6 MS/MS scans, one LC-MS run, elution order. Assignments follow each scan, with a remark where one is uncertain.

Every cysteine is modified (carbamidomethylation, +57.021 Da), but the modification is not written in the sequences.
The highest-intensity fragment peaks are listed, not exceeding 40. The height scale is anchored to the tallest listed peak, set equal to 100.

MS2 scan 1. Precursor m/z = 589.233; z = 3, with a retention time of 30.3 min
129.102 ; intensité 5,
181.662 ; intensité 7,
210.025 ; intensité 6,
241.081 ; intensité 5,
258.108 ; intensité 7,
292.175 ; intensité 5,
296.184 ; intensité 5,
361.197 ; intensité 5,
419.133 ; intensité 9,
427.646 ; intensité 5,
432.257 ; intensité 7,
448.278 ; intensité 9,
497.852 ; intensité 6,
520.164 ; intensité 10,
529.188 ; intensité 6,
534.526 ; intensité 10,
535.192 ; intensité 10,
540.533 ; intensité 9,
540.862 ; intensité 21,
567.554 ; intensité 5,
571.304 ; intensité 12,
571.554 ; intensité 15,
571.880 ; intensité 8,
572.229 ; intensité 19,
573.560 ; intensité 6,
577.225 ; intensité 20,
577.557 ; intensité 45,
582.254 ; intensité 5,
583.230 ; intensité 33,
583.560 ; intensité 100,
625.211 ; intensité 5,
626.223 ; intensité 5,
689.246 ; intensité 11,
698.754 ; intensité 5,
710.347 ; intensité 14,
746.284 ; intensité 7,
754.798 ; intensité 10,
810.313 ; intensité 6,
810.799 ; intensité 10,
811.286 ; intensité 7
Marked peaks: 432.257 = y3 +REK, 710.347 = y5 +YD, 754.798 = y12^2, 258.108 = b2 +QE, 129.102 = y1-H2O, 625.211 = y10-NH3^2, 689.246 = y11-H2O^2, 746.284 = y12-NH3^2, 810.313 = y13-H2O^2, 810.799 = y13-NH3^2, 241.081 = b2-NH3, 583.230 = precursor-H2O^3, 583.560 = precursor-NH3^3
Peptide candidates:
#1 QEIENSDSDYDREK with a calcium ion in place of two protons (+37.947 Da) (unlocalised): 40%
#2 something else: 60%

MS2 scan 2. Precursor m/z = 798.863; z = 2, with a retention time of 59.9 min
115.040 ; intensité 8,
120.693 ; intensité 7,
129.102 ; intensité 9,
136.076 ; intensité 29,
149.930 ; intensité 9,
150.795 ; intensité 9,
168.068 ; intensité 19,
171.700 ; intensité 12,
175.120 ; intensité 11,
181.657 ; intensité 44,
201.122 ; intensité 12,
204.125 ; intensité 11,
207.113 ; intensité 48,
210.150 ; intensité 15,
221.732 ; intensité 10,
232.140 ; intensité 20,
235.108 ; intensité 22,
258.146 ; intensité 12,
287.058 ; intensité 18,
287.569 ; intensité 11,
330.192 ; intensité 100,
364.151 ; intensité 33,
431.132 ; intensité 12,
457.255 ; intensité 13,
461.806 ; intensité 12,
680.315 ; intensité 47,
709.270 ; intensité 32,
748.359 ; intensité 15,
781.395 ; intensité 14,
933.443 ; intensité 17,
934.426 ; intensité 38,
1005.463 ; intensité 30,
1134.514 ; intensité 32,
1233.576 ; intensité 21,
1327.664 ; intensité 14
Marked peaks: 175.120 = y1 +R, 232.140 = y2 +G, 748.359 = y7, 934.426 = y9 +GE, 1005.463 = y10 +A, 1134.514 = y11 +E, 1233.576 = y12 +V, 235.108 = b2 +AY, 364.151 = b3 +E, 207.113 = a2, 136.076 = immonium Y
Peptide candidates:
#1 AYEVEAGEATTQN[Deamidated]GR: 95%

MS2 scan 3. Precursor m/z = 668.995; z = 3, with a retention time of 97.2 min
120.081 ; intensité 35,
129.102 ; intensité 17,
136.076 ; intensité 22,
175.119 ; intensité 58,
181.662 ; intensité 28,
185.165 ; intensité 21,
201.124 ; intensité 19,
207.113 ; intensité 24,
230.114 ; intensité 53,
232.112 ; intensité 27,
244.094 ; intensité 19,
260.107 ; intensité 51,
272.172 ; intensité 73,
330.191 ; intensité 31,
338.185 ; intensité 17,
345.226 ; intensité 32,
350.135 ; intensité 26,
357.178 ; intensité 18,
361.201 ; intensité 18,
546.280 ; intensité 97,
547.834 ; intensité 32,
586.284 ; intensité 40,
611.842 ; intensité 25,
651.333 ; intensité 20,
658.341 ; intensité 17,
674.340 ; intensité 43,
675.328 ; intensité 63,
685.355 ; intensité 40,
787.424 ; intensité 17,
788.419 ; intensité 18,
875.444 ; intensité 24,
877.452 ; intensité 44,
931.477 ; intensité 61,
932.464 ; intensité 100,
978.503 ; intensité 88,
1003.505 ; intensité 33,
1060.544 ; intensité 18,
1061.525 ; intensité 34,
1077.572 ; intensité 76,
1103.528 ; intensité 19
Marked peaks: 175.119 = y1 +R, 361.201 = y2 +W, 546.280 = y4 +GQ, 675.328 = y5 +Q[Deamidated], 788.419 = y6 +L, 875.444 = y7 +S, 932.464 = y8 +G, 1003.505 = y9 +A, 230.114 = b2 +TQ, 586.284 = b5 +IDQ, 685.355 = b6 +V, 357.178 = int QID
Peptide candidates:
#1 TQIDQVESTAGSLQ[Deamidated]GQWR: 90%

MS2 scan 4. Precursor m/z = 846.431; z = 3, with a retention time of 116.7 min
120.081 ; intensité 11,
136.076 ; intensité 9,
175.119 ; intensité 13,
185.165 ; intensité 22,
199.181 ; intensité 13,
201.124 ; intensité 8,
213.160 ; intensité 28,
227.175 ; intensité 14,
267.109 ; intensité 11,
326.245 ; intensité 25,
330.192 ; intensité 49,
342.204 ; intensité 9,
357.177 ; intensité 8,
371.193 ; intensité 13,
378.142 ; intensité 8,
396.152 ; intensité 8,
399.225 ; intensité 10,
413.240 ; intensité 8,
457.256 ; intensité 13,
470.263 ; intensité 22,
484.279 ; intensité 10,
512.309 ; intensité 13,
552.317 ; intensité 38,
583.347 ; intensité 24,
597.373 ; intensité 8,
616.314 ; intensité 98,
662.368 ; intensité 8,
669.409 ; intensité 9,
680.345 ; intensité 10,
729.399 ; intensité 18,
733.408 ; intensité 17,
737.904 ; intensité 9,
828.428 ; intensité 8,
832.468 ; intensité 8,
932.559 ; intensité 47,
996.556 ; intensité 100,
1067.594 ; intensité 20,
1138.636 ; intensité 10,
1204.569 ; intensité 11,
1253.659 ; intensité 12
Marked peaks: 175.119 = y1 +R, 662.368 = y6, 733.408 = y7 +A, 832.468 = y8 +V, 669.409 = y7-CH4SO, 120.081 = immonium F
Peptide candidates:
#1 NASTGSFILIDPDTNGTVAAGM[Oxidation]VLR at M+1: 60%
#2 something else: 40%

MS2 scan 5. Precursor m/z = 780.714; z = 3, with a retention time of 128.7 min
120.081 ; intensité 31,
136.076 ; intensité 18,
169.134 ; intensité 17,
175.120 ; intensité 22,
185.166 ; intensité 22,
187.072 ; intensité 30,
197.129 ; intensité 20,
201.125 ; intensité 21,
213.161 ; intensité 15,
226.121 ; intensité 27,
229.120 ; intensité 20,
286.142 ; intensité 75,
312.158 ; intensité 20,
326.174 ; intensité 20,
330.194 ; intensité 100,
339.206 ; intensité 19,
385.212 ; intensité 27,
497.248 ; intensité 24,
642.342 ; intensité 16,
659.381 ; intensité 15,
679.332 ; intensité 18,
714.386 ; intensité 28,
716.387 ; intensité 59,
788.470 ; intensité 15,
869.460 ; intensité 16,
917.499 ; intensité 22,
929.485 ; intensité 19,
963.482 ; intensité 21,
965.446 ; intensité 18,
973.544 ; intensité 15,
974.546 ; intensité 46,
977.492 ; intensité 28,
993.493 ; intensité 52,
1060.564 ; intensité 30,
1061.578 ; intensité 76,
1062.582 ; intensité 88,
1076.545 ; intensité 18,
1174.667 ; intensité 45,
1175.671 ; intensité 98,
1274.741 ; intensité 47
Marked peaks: no assignments
Peptide candidates: no confident match

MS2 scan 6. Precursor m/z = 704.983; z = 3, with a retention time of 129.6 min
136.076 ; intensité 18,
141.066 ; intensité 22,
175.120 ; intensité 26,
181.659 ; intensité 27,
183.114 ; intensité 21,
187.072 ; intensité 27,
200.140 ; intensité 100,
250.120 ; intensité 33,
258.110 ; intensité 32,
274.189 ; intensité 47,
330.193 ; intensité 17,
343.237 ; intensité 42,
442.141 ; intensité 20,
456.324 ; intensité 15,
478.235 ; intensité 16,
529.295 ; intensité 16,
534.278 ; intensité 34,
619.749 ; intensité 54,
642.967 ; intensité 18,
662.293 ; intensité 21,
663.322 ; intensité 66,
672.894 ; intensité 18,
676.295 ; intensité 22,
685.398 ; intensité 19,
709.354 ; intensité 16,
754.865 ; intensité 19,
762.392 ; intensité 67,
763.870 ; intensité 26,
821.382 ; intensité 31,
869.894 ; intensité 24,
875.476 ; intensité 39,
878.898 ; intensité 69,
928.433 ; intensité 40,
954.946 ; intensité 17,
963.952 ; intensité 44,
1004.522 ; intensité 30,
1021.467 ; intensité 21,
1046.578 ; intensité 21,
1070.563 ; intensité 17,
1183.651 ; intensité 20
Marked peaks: 175.120 = y1 +R, 274.189 = y2 +V, 534.278 = y4 +ME, 663.322 = y5 +E, 762.392 = y6 +V, 875.476 = y7 +L, 1004.522 = y8 +E, 763.870 = y12^2, 821.382 = y13^2 +D, 878.898 = y14^2 +D, 928.433 = y15^2 +V, 963.952 = y16^2 +A, 642.967 = y16^3, 1021.467 = y17^2 +D, 187.072 = b2 +AD, 258.110 = b3 +A, 754.865 = y12-H2O^2, 869.894 = y14-H2O^2, 954.946 = y16-H2O^2
Peptide candidates:
#1 ADAVDDEELLELVEMEVR, carrying a calcium ion in place of two protons (+37.947 Da) at an undetermined site: 90%

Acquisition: Organism of origin: Mycobacterium tuberculosis H37Rv. Protein digestion was performed with trypsin. Mass spectrometer: Orbitrap Eclipse.